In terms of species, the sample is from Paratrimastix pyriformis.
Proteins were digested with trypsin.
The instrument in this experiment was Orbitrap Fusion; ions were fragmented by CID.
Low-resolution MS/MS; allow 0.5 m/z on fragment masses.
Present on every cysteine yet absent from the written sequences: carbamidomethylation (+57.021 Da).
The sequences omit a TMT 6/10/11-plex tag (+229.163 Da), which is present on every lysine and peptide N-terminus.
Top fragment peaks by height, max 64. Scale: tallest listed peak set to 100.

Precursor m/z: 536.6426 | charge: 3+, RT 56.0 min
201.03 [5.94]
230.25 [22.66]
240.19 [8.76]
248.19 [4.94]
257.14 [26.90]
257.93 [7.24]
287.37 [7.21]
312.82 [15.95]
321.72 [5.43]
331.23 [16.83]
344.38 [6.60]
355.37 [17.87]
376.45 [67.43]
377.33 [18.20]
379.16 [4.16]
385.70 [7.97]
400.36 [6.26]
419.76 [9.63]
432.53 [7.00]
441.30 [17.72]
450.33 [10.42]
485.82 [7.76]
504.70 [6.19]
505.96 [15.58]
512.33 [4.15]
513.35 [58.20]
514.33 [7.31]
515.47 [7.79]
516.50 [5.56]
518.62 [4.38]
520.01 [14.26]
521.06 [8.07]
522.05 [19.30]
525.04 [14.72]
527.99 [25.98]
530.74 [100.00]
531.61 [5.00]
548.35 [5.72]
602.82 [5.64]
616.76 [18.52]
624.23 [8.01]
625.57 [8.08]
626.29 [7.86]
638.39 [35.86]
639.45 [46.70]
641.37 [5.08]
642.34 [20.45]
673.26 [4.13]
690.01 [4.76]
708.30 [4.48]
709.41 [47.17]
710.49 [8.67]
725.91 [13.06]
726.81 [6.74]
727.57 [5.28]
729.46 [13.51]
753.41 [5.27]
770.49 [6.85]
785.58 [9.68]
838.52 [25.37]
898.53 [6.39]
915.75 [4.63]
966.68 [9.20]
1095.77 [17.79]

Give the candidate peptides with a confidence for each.
TPPLAEQEHK
Estimated confidence: confident, 99%

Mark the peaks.
prec-H2O(3+) 530.74
y1 376.45
y2 513.35
b5 709.41
y9(2+) 639.45
b4 638.39
y2(2+) 257.14
b6 838.52
y3 642.34
b9(2+) 616.76
y1 isotope 377.33
b5(2+) 355.37
y5-H2O(2+) 441.30
b1 331.23
y5(2+) 450.33
b6(2+) 419.76
b7 966.68
b5 isotope 710.49
y4(2+) 385.70
y6(2+) 485.82
y2 isotope 514.33
y4 770.49
a2 400.36
b8(2+) 548.35
y3(2+) 321.72
y4-NH3 753.41

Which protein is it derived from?
Splicing factor U2AF 50 kDa subunit (PAPYR_10408, A0ABQ8UD87), residues 638 to 647.